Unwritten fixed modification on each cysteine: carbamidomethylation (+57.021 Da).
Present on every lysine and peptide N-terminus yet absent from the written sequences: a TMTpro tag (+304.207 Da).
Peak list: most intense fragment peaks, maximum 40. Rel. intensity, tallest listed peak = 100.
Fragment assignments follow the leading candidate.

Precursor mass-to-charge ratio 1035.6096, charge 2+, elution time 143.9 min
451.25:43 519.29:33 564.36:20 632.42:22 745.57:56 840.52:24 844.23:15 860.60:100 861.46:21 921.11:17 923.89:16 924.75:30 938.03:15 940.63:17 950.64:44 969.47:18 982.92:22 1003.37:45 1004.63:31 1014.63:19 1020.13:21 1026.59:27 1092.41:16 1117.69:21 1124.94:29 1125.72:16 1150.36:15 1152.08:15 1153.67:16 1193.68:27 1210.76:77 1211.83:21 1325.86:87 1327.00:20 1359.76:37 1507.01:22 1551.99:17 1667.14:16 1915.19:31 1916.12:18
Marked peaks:
mz,ion
860.60,b5
1325.86,y8
1210.76,y7
745.57,b4
451.25,y1
1359.76,b9
519.29,b2
1193.68,y7-NH3
1026.59,prec-H2O²⁺
840.52,y4
632.42,b3
1507.01,b10
1211.83,y7 isotope
1117.69,b7
861.46,b5 isotope
1327.00,y8 isotope
564.36,y2
1551.99,y10
1667.14,y11
Match: VDLLN(+0.98)QEIEFLK (99%)
PTMs: deamidation on N5
Calculated monoisotopic mass: 2069.1906 Da
Error: +6.8 ppm
Intensity explained: 60%
Bond coverage: 10 of 11
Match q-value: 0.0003
Neutral mass: 2069.205 Da
Stretches of unproven order: Q6-E7

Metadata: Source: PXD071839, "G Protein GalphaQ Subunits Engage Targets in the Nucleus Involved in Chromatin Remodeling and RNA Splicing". The origin of the sample is Homo sapiens. Sample details: strain: HEK293A; material: cells; extract: streptavidin pulldown of biotinylated proteins; multiplexed conditions: Galphaq(Q209L)-TurboID, Galphaq(wild type)-TurboID, TurboID-CaaX control. Enzymatic digestion was performed using trypsin. Instrument: Orbitrap Fusion; fragmentation: CID. Fragment masses are of low resolution, good to about 0.5 m/z.